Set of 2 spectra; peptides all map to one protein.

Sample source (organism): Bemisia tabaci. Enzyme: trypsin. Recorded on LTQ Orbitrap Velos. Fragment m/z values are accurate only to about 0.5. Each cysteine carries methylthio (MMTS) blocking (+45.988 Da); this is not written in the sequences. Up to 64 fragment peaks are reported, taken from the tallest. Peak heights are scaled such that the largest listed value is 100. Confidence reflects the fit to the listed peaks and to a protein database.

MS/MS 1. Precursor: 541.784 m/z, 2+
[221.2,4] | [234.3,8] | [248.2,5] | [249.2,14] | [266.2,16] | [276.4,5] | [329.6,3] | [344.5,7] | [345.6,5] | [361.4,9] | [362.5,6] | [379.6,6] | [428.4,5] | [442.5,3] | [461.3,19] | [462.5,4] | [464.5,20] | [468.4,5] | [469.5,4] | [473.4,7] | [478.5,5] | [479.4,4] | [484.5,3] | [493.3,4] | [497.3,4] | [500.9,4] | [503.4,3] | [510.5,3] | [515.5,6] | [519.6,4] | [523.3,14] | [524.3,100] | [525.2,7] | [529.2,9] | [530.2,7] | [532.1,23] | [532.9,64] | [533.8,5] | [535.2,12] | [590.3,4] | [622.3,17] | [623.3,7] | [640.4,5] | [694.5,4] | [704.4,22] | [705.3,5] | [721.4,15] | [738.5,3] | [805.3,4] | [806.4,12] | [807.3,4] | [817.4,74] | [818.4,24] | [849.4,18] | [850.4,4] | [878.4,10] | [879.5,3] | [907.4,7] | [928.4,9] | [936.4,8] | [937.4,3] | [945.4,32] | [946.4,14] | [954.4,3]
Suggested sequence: HQLNEVQSK
Confidence in the match: very strong, 99%
Not ruled out: none
Identified fragments:
[221.2,4] = ? | [234.3,8] = y2 | [248.2,5] = b2-18 | [249.2,14] = b2-17 | [266.2,16] = b2 | [276.4,5] = ? | [329.6,3] = ? | [344.5,7] = ? | [345.6,5] = ? | [361.4,9] = b6^2+ | [362.5,6] = ? | [379.6,6] = ? | [428.4,5] = ? | [442.5,3] = ? | [461.3,19] = y4 | [462.5,4] = y4 isotope | [464.5,20] = ? | [468.4,5] = ? | [469.5,4] = ? | [473.4,7] = ? | [478.5,5] = ? | [479.4,4] = ? | [484.5,3] = ? | [493.3,4] = b4 | [497.3,4] = ? | [500.9,4] = ? | [503.4,3] = ? | [510.5,3] = ? | [515.5,6] = ? | [519.6,4] = ? | [523.3,14] = ? | [524.3,100] = ? | [525.2,7] = ? | [529.2,9] = ? | [530.2,7] = ? | [532.1,23] = ? | [532.9,64] = precursor-18^2+ | [533.8,5] = ? | [535.2,12] = ? | [590.3,4] = y5 | [622.3,17] = b5 | [623.3,7] = b5 isotope | [640.4,5] = ? | [694.5,4] = ? | [704.4,22] = y6 | [705.3,5] = y6 isotope | [721.4,15] = b6 | [738.5,3] = ? | [805.3,4] = ? | [806.4,12] = ? | [807.3,4] = ? | [817.4,74] = y7 | [818.4,24] = y7 isotope | [849.4,18] = b7 | [850.4,4] = b7 isotope | [878.4,10] = ? | [879.5,3] = ? | [907.4,7] = ? | [928.4,9] = y8-17 | [936.4,8] = b8 | [937.4,3] = b8 isotope | [945.4,32] = y8 | [946.4,14] = y8 isotope | [954.4,3] = ?

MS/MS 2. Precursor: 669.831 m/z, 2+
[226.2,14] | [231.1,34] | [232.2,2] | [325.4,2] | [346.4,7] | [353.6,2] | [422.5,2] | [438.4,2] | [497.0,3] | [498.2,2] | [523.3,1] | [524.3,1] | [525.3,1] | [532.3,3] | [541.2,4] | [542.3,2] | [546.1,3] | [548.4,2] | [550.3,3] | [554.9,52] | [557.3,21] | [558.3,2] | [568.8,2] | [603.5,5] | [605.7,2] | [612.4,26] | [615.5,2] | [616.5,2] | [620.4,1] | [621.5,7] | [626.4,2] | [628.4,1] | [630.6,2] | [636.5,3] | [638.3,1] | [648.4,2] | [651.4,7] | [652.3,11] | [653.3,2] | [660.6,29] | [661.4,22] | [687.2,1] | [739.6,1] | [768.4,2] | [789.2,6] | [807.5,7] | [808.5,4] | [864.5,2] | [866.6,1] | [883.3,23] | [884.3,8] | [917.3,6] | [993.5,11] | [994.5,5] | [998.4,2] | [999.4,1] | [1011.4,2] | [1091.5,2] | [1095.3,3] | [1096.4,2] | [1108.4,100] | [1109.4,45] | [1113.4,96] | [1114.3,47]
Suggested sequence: PKPVKQEGEDPD
Confidence in the match: very strong, 99%
Not ruled out: none
Identified fragments:
[226.2,14] = b2 | [231.1,34] = y2 | [232.2,2] = ? | [325.4,2] = ? | [346.4,7] = ? | [353.6,2] = ? | [422.5,2] = ? | [438.4,2] = ? | [497.0,3] = ? | [498.2,2] = ? | [523.3,1] = ? | [524.3,1] = ? | [525.3,1] = ? | [532.3,3] = ? | [541.2,4] = ? | [542.3,2] = ? | [546.1,3] = ? | [548.4,2] = ? | [550.3,3] = b5 | [554.9,52] = b10^2+ | [557.3,21] = y10^2+ | [558.3,2] = ? | [568.8,2] = ? | [603.5,5] = ? | [605.7,2] = ? | [612.4,26] = y11-18^2+ | [615.5,2] = ? | [616.5,2] = ? | [620.4,1] = ? | [621.5,7] = y11^2+ | [626.4,2] = ? | [628.4,1] = ? | [630.6,2] = ? | [636.5,3] = ? | [638.3,1] = ? | [648.4,2] = ? | [651.4,7] = ? | [652.3,11] = ? | [653.3,2] = ? | [660.6,29] = ? | [661.4,22] = ? | [687.2,1] = ? | [739.6,1] = ? | [768.4,2] = ? | [789.2,6] = y7 | [807.5,7] = b7 | [808.5,4] = b7 isotope | [864.5,2] = ? | [866.6,1] = ? | [883.3,23] = ? | [884.3,8] = ? | [917.3,6] = y8 | [993.5,11] = b9 | [994.5,5] = b9 isotope | [998.4,2] = y9-18 | [999.4,1] = ? | [1011.4,2] = ? | [1091.5,2] = b10-17 | [1095.3,3] = y10-18 | [1096.4,2] = ? | [1108.4,100] = b10 | [1109.4,45] = b10 isotope | [1113.4,96] = y10 | [1114.3,47] = y10 isotope

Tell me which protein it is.
Myosin heavy chain, muscle (BEMITA_LOCUS1370, A0A9P0A0Z4).